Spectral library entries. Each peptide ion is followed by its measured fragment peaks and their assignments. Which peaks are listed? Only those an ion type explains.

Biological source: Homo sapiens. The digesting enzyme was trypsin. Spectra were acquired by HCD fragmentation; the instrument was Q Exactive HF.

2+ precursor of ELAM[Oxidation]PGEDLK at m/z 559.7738
147.113   0.12 (y1)
215.139   0.50 (a2)
225.123   0.06 (b2-H2O)
242.186   0.03 (y2-H2O)
243.134   0.15 (b2)
260.197   0.22 (y2)
284.123   0.11 (PGE internal)
296.160   0.26 (b3-H2O)
302.097   0.06 (GED internal)
314.171   0.09 (b3)
329.672   0.02 (y6++)
375.226   0.09 (y3)
399.151   0.49 (PGED internal)
443.196   0.03 (b4-H2O)
504.267   0.03 (y4)
512.234   0.15 (PGEDL internal)
640.328   0.09 (y6-H2O)
658.340   1.00 (y6)
741.379   0.08 (y7-CH4SO)
795.347   0.04 (b8-CH4SO)
805.377   0.05 (y7)
812.414   0.11 (y8-CH4SO)
876.411   0.07 (y8)
Conf.: 99%

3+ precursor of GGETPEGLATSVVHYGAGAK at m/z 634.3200
147.113   0.30 (y1)
171.113   0.22 (GL internal)
187.071   0.32 (GE internal)
199.108   0.63 (TP internal)
201.123   0.17 (y2-NH3)
213.087   0.56 (ET-H2O internal)
216.098   0.22 (a3)
227.103   0.67 (PE internal)
231.097   0.46 (ET internal)
237.134   0.10 (VH internal)
242.150   0.11 (GLA internal)
244.093   0.74 (b3)
275.171   0.19 (y3)
284.124   0.91 (PEG internal)
288.119   0.11 (GET internal)
327.131   0.20 (b4-H2O)
345.141   0.31 (b4)
352.179   0.18 (y7++)
397.208   0.26 (PEGL internal)
403.230   0.44 (y5)
423.233   0.12 (SVVH internal)
468.242   0.14 (PEGLA internal)
494.763   0.11 (y10++)
545.291   0.14 (y11++)
566.293   0.78 (y6)
580.809   0.15 (y12++)
665.861   0.18 (y14++)
703.352   1.00 (y7)
778.910   0.29 (y16++)
802.420   0.67 (y8)
901.495   0.24 (y9)
988.521   0.53 (y10)
1089.568   0.62 (y11)
1160.606   0.65 (y12)
1330.715   0.25 (y14)
Conf.: 99%